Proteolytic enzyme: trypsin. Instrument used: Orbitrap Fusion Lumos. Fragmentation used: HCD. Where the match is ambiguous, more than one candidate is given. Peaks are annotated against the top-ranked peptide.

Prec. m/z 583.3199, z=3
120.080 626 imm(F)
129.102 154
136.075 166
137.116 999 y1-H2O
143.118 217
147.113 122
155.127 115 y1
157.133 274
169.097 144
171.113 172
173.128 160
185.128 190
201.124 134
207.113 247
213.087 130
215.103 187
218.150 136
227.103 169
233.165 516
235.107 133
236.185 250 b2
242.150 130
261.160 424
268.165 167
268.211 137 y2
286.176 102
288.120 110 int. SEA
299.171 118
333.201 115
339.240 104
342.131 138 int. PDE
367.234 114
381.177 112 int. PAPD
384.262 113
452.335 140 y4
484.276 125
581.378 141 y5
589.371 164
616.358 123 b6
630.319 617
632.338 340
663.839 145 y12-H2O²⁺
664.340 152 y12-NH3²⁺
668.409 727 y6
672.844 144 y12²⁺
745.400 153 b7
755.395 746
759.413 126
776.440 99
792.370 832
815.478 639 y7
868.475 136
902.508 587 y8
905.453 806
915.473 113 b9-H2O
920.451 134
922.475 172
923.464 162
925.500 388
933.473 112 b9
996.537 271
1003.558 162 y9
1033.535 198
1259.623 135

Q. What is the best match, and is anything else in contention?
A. VK[Label:13C(6)15N(2)]PAPDETSFSEALLK[Label:13C(6)15N(2)] (secure)